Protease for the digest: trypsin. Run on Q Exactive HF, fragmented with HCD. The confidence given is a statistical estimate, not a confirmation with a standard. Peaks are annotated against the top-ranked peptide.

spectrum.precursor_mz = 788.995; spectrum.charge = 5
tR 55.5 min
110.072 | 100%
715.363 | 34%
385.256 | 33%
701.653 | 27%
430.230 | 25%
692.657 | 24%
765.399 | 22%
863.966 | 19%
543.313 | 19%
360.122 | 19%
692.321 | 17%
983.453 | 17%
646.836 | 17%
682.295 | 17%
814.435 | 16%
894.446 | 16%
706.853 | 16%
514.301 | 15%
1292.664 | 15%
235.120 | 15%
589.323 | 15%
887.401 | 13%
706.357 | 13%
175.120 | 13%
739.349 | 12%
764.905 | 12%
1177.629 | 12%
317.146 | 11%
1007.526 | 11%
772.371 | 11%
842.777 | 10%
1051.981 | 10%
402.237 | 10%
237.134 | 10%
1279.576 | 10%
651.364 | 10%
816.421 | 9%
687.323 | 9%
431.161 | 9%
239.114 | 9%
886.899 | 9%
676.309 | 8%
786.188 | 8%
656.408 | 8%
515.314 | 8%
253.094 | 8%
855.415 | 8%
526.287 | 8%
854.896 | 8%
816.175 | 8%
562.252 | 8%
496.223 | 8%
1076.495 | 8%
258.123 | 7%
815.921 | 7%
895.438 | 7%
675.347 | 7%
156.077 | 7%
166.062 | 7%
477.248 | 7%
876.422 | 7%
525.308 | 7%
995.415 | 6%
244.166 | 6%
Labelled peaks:
mz,ion
175.120,y1+ +R
385.256,y3+ +PL
514.301,y4+ +E
651.364,y5+ +H
765.399,y6+ +N
894.446,y7+ +E
1007.526,y8+ +I
1177.629,y10+ +GI
589.323,y10++
258.123,b2+ +WA
496.223,b4+ +TH
682.295,b6+ +GE
995.415,b9+ +PSE
1279.576,b12+ +VNA
983.453,b18++
1051.981,b19++ +H
701.653,b19+++
739.349,b20+++ +I
772.371,b21+++ +V
876.422,y7-H2O+
706.357,y12-NH3++
1076.495,b10-H2O+
235.120,int. HP
237.134,int. HV
239.114,int. TH
477.248,int. HEPL
687.323,int. PHVSEH
110.072,immonium H
706.853,y12-NH3++ M+1
Top hit: WATHGEPSEVNAHPHVSEHIVVVHNGIIENHEPLR
Assignment confidence: 0.99
Lower-ranked matches: none
Modified residues: none
Molecular formula: C174H262N54O52
Calculated monoisotopic mass: 3939.9517 Da
Measured neutral mass: 3939.939 Da
Order taken from the database: W1-A2, T3-H4, G5-E6, P7-E9, V10-A12, H13-E18, V22-N25, G26-I27, P33-L34